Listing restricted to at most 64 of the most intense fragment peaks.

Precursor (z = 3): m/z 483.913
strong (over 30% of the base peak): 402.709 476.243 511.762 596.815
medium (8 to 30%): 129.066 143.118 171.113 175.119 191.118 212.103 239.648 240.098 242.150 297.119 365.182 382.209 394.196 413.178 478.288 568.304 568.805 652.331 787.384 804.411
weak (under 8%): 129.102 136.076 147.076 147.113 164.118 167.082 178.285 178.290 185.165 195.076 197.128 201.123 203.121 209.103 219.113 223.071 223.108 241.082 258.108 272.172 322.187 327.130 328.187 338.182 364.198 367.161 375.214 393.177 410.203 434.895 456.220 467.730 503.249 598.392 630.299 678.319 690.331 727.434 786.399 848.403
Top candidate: EQGIAFPNDFRR (secure)
Modifications: none
Elemental formula: C64H96N20O19
Monoisotopic mass: 1448.7161 Da
Share of listed intensity explained: 75%
Cleavages seen: 7 of 11
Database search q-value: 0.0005
Protein match: Lysine--tRNA ligase (lysS, Q8XD57)
Residues: 31-42
Protein's organism: Escherichia coli
Measured neutral mass: 1448.717 Da
Explained peaks: internal GI-CO (143.118) | internal GI (171.113) | y(1) (175.119) | internal AF-CO (191.118) | internal PN (212.103) | internal AF (219.113) | y(3)++ (239.648) | b(2)-H2O (240.098) | b(2)-NH3 (241.082) | internal GIA (242.150) | b(2) (258.108) | b(3)-H2O (297.119) | internal PND (327.130) | y(6)-NH3++ (394.196) | y(6)++ (402.709) | b(4)-H2O (410.203) | y(7)-NH3++ (467.730) | y(7)++ (476.243) | y(3) (478.288) | y(8)-NH3++ (503.249) | y(8)++ (511.762) | y(9)++ (568.304) | y(9)++ isotope (568.805) | y(10)++ (596.815) | internal PNDFR (630.299) | y(11)-NH3++ (652.331) | y(5)-NH3 (690.331) | y(6)-H2O (786.399) | y(6)-NH3 (787.384) | y(6) (804.411)

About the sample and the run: The sample was sourced from Escherichia coli. The sample: run type: fraction series; strain: K12; material: affinity pull-down eluate from cell lysate; genotype: SPA-tagged rpoB; treatment: anti-FLAG pull-down, bait RpoB; extract: sulfo-SDA crosslinked tryptic peptides, peptide size exclusion fraction; fraction: SEC fraction 11. Enzymatic digestion was performed using trypsin. Instrument = Orbitrap Fusion Lumos.